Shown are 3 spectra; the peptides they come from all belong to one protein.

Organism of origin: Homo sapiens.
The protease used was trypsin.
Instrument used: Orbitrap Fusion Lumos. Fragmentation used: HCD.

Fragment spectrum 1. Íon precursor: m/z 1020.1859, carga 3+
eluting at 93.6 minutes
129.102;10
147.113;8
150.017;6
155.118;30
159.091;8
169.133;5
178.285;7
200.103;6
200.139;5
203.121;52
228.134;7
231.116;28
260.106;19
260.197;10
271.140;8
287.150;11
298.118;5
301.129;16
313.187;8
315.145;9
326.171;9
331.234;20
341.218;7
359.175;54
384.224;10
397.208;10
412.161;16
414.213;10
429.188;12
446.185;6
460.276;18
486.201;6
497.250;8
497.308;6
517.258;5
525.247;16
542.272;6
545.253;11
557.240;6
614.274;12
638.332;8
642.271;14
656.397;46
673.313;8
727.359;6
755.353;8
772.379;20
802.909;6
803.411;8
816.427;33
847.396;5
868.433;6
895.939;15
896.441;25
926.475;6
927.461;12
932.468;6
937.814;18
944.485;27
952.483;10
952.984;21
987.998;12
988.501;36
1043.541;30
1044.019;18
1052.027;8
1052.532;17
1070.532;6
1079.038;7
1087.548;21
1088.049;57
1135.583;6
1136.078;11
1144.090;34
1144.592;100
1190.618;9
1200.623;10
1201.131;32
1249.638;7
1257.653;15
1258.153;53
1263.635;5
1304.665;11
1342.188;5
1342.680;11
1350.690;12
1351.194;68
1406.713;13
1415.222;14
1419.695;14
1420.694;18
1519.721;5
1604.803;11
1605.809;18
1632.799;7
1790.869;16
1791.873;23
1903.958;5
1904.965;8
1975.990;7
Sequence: VMQWNILAQALGEGKDNFVQC[Carbamidomethyl]PVEALK
Reliability: near certain, 99%
Fragment ions: b_3 at 359.175, a_2 at 203.121, y_6 at 656.397, y_21(2+) at 1144.090, y_7 at 816.427, b_2 at 231.116, y_8 at 944.485, y_16(2+)+i at 896.441, y_16+i at 1791.873, y_20(2+) at 1087.548, y_17(2+)+i at 952.984, b_6 at 772.379, y_3 at 331.234, int(MQ) at 260.106, y_12+i at 1420.694, y_14+i at 1605.809, y_4 at 460.276, y_19(2+)+i at 1052.532, y_16 at 1790.869, int(WN) at 301.129, y_23(2+) at 1257.653, y_16(2+) at 895.939, b_5-NH3 at 642.271, y_12 at 1419.695, y_8-NH3 at 927.461, y_24(2+) at 1350.690, y_18(2+) at 987.998, int(QWN) at 429.188, y_21-NH3(2+)+i at 1136.078, y_14 at 1604.803, y_24-NH3(2+)+i at 1342.680, y_11 at 1304.665, int(QW-CO) at 287.150, b_4 at 545.253, y_22(2+) at 1200.623, y_2 at 260.197, y_17(2+) at 952.483, int(PVEA) at 397.208, int(WNI) at 414.213, int(LAQA) at 384.224, y_1-H2O at 129.102, int(PVE) at 326.171, int(QW) at 315.145, y_10 at 1190.618, b_6-NH3 at 755.353, int(AQA) at 271.140, int(LAQ) at 313.187, y_17+i at 1904.965, y_19(2+) at 1052.027, immonium W at 159.091, y_1 at 147.113, y_14(2+)+i at 803.411, int(NI) at 228.134, y_20-NH3(2+) at 1079.038, int(NIL) at 341.218, y_21-NH3(2+) at 1135.583, int(AQ) at 200.103, y_14(2+) at 802.909, int(QWNI) at 542.272, int(MQW) at 446.185, int(C[Carbamidomethyl]PVE) at 486.201, b_7-NH3 at 868.433, y_8-H2O at 926.475, int(NI-CO) at 200.139, y_24-NH3(2+) at 1342.188, y_17 at 1903.958, a_4 at 517.258

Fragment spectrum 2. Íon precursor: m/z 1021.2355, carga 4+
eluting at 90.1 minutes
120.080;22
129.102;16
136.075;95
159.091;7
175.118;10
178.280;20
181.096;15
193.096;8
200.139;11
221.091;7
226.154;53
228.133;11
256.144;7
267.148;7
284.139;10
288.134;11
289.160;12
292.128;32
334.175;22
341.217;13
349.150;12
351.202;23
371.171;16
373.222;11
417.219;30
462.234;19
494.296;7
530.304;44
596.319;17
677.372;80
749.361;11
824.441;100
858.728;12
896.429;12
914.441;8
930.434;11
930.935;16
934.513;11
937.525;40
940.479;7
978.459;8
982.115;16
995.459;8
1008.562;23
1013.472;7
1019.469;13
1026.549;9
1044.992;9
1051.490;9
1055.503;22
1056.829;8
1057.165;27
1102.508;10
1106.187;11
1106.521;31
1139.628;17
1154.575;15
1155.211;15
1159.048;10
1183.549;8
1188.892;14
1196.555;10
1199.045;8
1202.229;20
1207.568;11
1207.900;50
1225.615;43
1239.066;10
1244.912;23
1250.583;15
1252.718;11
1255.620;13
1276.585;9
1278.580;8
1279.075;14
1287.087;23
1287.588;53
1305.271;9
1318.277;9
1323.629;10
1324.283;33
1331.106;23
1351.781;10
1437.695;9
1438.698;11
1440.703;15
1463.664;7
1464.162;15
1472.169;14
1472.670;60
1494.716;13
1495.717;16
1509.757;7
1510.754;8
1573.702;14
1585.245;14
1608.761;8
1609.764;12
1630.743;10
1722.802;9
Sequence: LGYQGTFFPKPWSPC[Carbamidomethyl]LDVEHNNGPDGC[Carbamidomethyl]ALFFLQNR
Reliability: near certain, 99%
Fragment ions: y_6 at 824.441, immonium Y at 136.075, y_5 at 677.372, y_22(2+)+i at 1287.588, y_4 at 530.304, y_10 at 1225.615, y_7 at 937.525, y_3 at 417.219, y_27(3+)+i at 1057.165, y_22(2+) at 1287.087, y_8 at 1008.562, b_3 at 334.175, immonium F at 120.080, b_4 at 462.234, int(PKPWS) at 596.319, int(PWS) at 371.171, y_13+i at 1495.717, y_16(2+)+i at 930.935, y_25-NH3(2+)+i at 1464.162, y_25(2+) at 1472.169, y_22-NH3(2+)+i at 1279.075, y_13 at 1494.716, y_14+i at 1609.764, y_2 at 289.160, int(GYQ) at 349.150, b_8-H2O at 896.429, int(FPK) at 373.222, y_31(3+) at 1207.568, b_7-H2O at 749.361, y_12+i at 1438.698, y_16(2+) at 930.434, y_1 at 175.118, y_12 at 1437.695, y_15 at 1722.802, y_14 at 1608.761, b_8 at 914.441, y_27(3+) at 1056.829, b_13+i at 1510.754, y_22-NH3(2+) at 1278.580, y_25-NH3(2+) at 1463.664, b_13 at 1509.757, immonium W at 159.091

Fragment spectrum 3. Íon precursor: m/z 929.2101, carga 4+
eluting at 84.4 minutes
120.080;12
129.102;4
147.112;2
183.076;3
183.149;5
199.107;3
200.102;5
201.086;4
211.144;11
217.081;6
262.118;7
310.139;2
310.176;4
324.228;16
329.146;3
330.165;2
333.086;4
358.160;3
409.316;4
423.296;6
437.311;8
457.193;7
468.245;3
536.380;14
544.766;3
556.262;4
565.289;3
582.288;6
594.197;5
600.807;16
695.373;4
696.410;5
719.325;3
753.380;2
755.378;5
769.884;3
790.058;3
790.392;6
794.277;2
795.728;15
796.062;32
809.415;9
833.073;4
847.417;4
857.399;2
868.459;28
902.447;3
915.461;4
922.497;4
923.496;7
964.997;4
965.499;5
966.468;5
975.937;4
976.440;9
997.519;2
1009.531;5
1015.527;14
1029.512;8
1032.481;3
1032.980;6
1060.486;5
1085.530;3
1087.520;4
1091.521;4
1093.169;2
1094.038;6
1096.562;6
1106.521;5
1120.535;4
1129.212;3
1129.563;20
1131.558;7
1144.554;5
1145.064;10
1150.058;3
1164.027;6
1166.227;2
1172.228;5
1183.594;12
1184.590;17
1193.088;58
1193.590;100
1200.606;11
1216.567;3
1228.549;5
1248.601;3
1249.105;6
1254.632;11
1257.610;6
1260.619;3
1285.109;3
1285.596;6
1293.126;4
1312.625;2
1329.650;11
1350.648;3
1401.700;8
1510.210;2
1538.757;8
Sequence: IPLIVC[Carbamidomethyl]GDFNAEPTEEVYKHFASSSLNLNSAYK
Reliability: very likely, 95%
Fragment ions: y_21(2+)+i at 1193.590, y_21(2+) at 1193.088, y_21(3+)+i at 796.062, b_8 at 868.459, b_10 at 1129.563, y_11+i at 1184.590, b_3 at 324.228, y_21(3+) at 795.728, b_9 at 1015.527, b_5 at 536.380, y_11 at 1183.594, immonium F at 120.080, y_12 at 1254.632, b_2 at 211.144, b_11 at 1200.606, b_12 at 1329.650, y_20(2+)+i at 1145.064, y_7 at 809.415, y_14 at 1538.757, b_4 at 437.311, y_18(2+) at 1029.512, y_13 at 1401.700, int(EPTE) at 457.193, int(FN) at 262.118, y_5 at 582.288, int(PLIV) at 423.296, y_22(2+) at 1257.610, y_22-NH3(2+) at 1249.105, y_19(2+) at 1094.038, y_10 at 1096.562, y_20(2+) at 1144.554, y_9 at 1009.531, y_17(2+)+i at 965.499, b_6 at 696.410, a_2 at 183.149, a_4 at 409.316, y_8 at 922.497, y_2 at 310.176, y_17(2+) at 964.997, y_16(2+) at 915.461, y_23(2+) at 1293.126, int(PTEEV) at 556.262, y_6 at 695.373, int(C[Carbamidomethyl]GD) at 333.086, int(AE) at 201.086, y_1-H2O at 129.102, y_4 at 468.245, y_14(2+) at 769.884, int(PT) at 199.107, int(PTEEVY) at 719.325, int(EEV) at 358.160, y_19-NH3(2+) at 1085.530, y_22-H2O(2+) at 1248.601, int(AE-H2O) at 183.076, b_9-H2O at 997.519, b_12-NH3 at 1312.625, y_29(3+) at 1093.169, y_1 at 147.112

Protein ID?
Nocturnin (NOCT, Q9UK39).

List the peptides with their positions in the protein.
VMQWNILAQALGEGKDNFVQCPVEALK (145-171), LGYQGTFFPKPWSPCLDVEHNNGPDGCALFFLQNR (210-244), IPLIVCGDFNAEPTEEVYKHFASSSLNLNSAYK (317-349).

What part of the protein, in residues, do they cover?
95 out of 431 residues (22%).